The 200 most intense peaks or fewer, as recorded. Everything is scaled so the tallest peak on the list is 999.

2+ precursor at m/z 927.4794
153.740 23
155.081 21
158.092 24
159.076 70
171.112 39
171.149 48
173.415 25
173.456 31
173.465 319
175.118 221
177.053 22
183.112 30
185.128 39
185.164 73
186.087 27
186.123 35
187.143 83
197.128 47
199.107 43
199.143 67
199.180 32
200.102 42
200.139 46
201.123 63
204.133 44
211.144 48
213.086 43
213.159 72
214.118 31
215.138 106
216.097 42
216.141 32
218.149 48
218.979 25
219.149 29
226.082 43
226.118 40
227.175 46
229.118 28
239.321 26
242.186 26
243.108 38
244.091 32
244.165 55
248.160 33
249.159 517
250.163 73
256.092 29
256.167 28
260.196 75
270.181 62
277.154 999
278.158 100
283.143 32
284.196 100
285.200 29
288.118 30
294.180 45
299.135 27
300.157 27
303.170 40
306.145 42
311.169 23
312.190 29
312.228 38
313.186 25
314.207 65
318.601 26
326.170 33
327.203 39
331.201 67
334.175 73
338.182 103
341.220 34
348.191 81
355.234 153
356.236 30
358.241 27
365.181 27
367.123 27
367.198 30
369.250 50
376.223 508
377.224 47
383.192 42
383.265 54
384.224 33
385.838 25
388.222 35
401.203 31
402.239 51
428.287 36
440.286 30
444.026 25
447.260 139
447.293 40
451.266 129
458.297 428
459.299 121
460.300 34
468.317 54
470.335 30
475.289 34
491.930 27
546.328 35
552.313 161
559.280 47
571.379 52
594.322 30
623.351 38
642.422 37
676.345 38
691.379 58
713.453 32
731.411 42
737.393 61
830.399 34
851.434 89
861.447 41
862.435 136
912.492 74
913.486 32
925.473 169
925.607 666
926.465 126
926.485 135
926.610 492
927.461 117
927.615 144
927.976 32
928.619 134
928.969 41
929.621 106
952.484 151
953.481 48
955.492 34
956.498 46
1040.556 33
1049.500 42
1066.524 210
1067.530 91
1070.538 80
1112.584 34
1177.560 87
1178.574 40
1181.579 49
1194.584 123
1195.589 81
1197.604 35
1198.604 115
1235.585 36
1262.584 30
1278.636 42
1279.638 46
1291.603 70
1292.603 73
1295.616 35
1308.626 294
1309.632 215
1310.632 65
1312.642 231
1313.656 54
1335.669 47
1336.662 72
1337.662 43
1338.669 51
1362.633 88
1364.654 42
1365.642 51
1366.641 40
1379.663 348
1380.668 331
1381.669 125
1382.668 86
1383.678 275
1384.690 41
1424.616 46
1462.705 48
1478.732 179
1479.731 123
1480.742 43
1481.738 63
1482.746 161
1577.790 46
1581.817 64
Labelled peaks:
175.118,y1 +R
338.182,y2 +Y
451.266,y3 +L
552.313,y4 +T
623.351,y5 +A
737.393,y6 +N
851.434,y7 +N
952.484,y8 +T
1066.524,y9 +N
1194.584,y10 +Q
1308.626,y11 +N
1379.663,y12 +A
1478.732,y13 +V
1577.790,y14 +V
277.154,b2 +YL
376.223,b3 +V
475.289,b4 +V
546.328,b5 +A
158.092,y1-NH3
1049.500,y9-NH3
1177.560,y10-NH3
1291.603,y11-NH3
1362.633,y12-NH3
249.159,a2
447.293,a4
171.112,int. VA
171.149,int. VV-CO
185.164,int. LV-CO
186.087,int. AN
187.143,int. TL-CO
197.128,int. TL-H2O
199.143,int. VV
213.159,int. LV
215.138,int. TL
216.097,int. NT
243.108,int. NQ
270.181,int. VVA
312.228,int. LVV
383.265,int. LVVA
384.224,int. VVAN
216.141,int. TL iso1
250.163,a2 iso1
278.158,b2 iso1
377.224,b3 iso1
953.481,y8 iso1
1067.530,y9 iso1
1195.589,y10 iso1
1292.603,y11-NH3 iso1
1309.632,y11 iso1
1310.632,y11 iso2
1380.668,y12 iso1
1381.669,y12 iso2
1382.668,y12 iso3
1479.731,y13 iso1
1480.742,y13 iso2
1481.738,y13 iso3
Ranked matches: {"YLVVANQNTNNATLYR": 0.99}
Modified residues: none
Molecular formula: C81H128N24O26
Matched intensity: 45%
Backbone bonds with an ion: 14 of 15
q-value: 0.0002
Observed mass: 1852.944 Da
Residues whose order the peaks leave open: Y1-L2

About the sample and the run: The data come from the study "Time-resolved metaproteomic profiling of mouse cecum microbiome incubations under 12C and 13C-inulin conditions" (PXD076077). The proteins were cleaved with trypsin. Instrument: Orbitrap Fusion, HCD.